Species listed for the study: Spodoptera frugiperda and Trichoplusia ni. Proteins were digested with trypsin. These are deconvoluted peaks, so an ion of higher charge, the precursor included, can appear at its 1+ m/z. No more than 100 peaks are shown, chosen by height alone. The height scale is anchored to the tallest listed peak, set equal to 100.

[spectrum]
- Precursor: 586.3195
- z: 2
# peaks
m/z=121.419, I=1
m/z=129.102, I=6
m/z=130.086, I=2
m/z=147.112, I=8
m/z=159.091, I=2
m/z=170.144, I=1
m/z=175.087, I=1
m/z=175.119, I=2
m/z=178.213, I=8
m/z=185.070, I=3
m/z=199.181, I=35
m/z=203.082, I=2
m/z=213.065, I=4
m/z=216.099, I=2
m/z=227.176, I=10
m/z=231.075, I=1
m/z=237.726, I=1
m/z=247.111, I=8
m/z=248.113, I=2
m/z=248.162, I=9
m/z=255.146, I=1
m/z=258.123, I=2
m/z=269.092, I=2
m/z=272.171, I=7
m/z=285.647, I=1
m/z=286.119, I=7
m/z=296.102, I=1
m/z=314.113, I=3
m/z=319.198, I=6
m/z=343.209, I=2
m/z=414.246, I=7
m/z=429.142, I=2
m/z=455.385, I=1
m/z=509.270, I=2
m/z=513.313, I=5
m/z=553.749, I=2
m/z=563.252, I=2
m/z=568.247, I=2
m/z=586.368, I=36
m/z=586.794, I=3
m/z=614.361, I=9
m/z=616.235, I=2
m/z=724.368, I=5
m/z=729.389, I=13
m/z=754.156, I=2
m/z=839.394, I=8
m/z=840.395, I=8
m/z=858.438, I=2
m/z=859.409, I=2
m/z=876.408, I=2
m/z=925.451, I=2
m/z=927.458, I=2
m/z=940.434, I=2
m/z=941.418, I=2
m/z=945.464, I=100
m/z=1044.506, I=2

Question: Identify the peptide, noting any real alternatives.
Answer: LISEDTVAAPR, 99%

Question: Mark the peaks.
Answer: y1 175.119, a2 199.181, b2 227.176, y2-NH3 255.146, y2 272.171, y3 343.209, y4 414.246, y5 513.313, y6 614.361, y7 729.389, y8 858.438, y9-H2O 927.458, y9 945.464

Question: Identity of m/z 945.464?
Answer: The annotation at m/z 945.464 is y9, which stands for the last 9 residues (SEDTVAAPR), charge 1+.

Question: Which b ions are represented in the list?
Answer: b2.

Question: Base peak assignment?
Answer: The annotation at m/z 945.464 is y9, which stands for the last 9 residues (SEDTVAAPR), charge 1+.